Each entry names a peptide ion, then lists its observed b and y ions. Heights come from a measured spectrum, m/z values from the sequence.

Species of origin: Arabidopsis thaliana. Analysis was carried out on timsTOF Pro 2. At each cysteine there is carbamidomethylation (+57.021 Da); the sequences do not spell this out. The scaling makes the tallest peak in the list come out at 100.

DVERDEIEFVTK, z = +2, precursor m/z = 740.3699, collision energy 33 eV
494.297 100 y4
500.246 9 b4
744.316 41 b6
857.400 69 b7
980.494 33 y8
986.443 53 b8
1133.511 27 b9
1232.579 73 b10

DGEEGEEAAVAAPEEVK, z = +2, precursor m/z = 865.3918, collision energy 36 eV
431.141 45 b4
601.319 89 y5
617.205 38 b6
672.356 46 y6
743.393 79 y7
746.247 21 b7
817.285 35 b8
842.462 59 y8
888.322 14 b9
913.499 30 y9
984.536 34 y10
987.390 24 b10
1058.427 42 b11
1113.579 100 y11
1129.464 53 b12
1226.517 39 b13
1242.621 30 y12

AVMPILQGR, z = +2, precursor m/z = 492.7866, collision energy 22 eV
473.283 63 y4
586.367 65 y5
683.420 100 y6
753.433 50 b7
814.460 58 y7

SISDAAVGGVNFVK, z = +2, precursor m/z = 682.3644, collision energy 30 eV
474.219 82 b5
545.257 64 b6
606.361 34 y5
644.325 67 b7
720.404 65 y7
819.472 7 y8
890.509 48 y9
961.547 100 y10
1076.573 22 y11
1163.605 52 y12

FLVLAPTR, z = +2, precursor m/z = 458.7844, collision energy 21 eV
261.160 62 b2
360.228 67 b3
373.219 36 y3
444.257 44 y4
557.341 66 y5
656.409 100 y6
769.493 18 y7

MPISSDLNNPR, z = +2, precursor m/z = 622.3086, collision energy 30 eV
272.172 59 y2
342.185 100 b3
500.258 39 y4
516.249 55 b5
613.342 36 y5
631.276 48 b6
728.369 40 y6
744.360 42 b7
815.401 45 y7
902.433 73 y8
972.445 42 b9
1015.517 47 y9
1112.569 11 y10

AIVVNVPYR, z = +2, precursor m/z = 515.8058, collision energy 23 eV
284.197 27 b3
435.235 45 y3
497.308 32 b5
534.303 38 y4
648.346 32 y5
747.415 75 y6
846.483 100 y7
959.567 62 y8

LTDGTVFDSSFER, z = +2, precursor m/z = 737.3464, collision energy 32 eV
488.235 58 b5
538.262 60 y4
587.304 60 b6
625.294 100 y5
740.321 38 y6
887.389 27 y7
986.458 38 y8
1144.527 61 y10
1259.554 66 y11

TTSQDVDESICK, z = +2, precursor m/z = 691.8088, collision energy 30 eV
420.228 70 y3
751.329 42 y6
850.398 50 y7
876.358 100 b8
965.424 50 y8
1093.483 47 y9
1180.515 67 y10

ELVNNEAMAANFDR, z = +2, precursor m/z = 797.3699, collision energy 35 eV
243.134 36 b2
342.202 28 b3
437.214 50 y3
456.245 24 b4
551.257 59 y4
570.288 42 b5
622.294 100 y5
693.331 60 y6
699.331 26 b6
770.368 20 b7
824.372 81 y7
895.409 55 y8
1024.452 43 y9
1138.495 47 y10
1252.537 73 y11
1351.606 36 y12

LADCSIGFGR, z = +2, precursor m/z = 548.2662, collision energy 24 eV
300.155 87 b3
436.230 73 y4
549.314 100 y5
636.346 52 y6
796.377 90 y7
911.404 34 y8
982.441 59 y9

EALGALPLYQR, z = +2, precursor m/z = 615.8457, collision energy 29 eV
442.230 61 b5
555.314 100 b6
579.325 66 y4
676.378 91 y5
789.462 83 y6
860.499 48 y7
917.520 43 y8
1030.604 56 y9

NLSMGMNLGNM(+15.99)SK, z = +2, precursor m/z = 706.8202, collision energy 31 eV
315.166 55 b3
381.180 84 y3
495.223 37 y4
503.228 55 b5
552.245 91 y5
634.269 30 b6
665.329 35 y6
748.312 60 b7
779.372 76 y7
861.396 40 b8
910.412 100 y8
967.434 76 y9
1032.460 59 b10
1098.474 68 y10
1179.495 39 b11
1185.506 66 y11

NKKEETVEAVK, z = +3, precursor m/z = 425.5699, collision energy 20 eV
317.218 61 y3
371.240 52 b3
446.261 69 y4
516.782 68 y9^2+
545.329 30 y5
580.830 100 y10^2+
646.377 59 y6
730.373 16 b6
1029.521 30 b9